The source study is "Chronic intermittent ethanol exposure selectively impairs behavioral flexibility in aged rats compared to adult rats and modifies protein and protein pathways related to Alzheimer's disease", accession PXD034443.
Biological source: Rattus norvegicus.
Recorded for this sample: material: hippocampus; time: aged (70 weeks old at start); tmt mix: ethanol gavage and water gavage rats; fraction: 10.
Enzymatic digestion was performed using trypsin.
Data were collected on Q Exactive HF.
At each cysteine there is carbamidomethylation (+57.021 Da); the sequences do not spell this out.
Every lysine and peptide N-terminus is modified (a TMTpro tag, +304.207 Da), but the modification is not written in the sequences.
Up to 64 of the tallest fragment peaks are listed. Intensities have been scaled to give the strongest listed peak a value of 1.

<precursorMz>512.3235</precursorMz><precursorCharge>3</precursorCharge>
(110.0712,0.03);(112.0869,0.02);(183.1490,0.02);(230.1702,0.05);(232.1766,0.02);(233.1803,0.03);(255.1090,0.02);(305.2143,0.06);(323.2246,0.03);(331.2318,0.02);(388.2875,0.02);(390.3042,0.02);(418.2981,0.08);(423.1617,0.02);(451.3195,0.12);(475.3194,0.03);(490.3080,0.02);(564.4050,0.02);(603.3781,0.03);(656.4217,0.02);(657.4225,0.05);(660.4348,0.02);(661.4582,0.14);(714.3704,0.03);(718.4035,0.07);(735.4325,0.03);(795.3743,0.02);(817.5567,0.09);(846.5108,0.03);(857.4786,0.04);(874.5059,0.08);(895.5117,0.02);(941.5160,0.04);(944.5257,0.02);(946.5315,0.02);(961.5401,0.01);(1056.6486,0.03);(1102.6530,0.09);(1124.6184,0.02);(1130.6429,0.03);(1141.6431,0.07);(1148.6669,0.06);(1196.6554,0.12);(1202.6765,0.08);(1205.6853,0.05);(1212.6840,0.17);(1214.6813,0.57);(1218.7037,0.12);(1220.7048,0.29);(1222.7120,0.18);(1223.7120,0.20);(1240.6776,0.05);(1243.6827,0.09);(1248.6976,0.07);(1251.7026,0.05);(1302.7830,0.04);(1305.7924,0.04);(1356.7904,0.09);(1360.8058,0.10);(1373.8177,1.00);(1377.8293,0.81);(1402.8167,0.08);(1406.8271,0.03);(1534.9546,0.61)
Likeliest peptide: LGQDRPIK - 90%
Precursor mass error: -0.1 ppm
Intensity explained: 22%
Cleavages seen: 7 of 7
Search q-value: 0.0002
From protein: F-box-like/WD repeat-containing protein TBL1XR1 (Tbl1xr1, A6IHE1)
Protein positions: 336-343
Protein's organism: Rattus norvegicus
Residues the ladder does not order: none
Fragment ions:
451.3195  y1
564.4050  y2
661.4582  y3
331.2318  y3 2+
817.5567  y4
418.2981  b1
475.3194  b2
603.3781  b3
718.4035  b4
874.5059  b5
857.4786  b5-NH3
390.3042  a1
846.5108  a5
1534.9546  precursor
112.0869  immonium R-NH3
305.2143  whole tag